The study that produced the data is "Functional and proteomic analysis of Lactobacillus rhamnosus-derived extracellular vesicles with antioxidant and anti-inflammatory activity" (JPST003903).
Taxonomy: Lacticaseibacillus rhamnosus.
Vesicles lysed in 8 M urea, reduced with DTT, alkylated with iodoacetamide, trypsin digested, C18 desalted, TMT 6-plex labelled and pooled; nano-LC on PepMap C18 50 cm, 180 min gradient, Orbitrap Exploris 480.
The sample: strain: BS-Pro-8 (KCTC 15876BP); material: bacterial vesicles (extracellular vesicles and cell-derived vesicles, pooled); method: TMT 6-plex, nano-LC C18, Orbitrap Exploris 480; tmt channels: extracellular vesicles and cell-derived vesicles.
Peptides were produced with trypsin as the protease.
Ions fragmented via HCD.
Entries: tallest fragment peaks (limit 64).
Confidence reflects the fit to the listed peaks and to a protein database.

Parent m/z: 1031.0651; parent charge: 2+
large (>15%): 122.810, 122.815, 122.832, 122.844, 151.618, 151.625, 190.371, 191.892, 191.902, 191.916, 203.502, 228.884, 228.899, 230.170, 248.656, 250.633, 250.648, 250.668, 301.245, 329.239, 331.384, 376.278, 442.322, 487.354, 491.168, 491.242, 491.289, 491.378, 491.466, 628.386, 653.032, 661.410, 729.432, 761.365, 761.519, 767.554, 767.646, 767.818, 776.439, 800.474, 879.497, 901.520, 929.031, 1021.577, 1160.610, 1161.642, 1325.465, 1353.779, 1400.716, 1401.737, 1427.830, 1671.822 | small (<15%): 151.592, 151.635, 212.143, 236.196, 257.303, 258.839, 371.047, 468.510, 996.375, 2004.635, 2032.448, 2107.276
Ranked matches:
- (+229.16)-VLADTATPWTDK(+229.16)VEG (0.99)
Modifications: a TMT 6/10/11-plex tag on the N-terminus and a TMT 6/10/11-plex tag on K12
Mass error: -1.9 ppm
Share of listed intensity explained: 33%
Bond coverage: 10 of 14
Species: Lacticaseibacillus rhamnosus
Neutral mass: 2060.116 Da
Stretches of unproven order: A3-D4, P8-T10, E14-G15
Fragment annotation:
- y4, 661.410
- cleaved tag, 230.170
- y8, 1160.610
- b1, 329.239
- y5, 776.439
- b6, 800.474
- b4, 628.386
- b7, 901.520
- a1, 301.245
- b12^2, 879.497
- b2, 442.322
- b11, 1400.716
- b5, 729.432
- b13^2, 929.031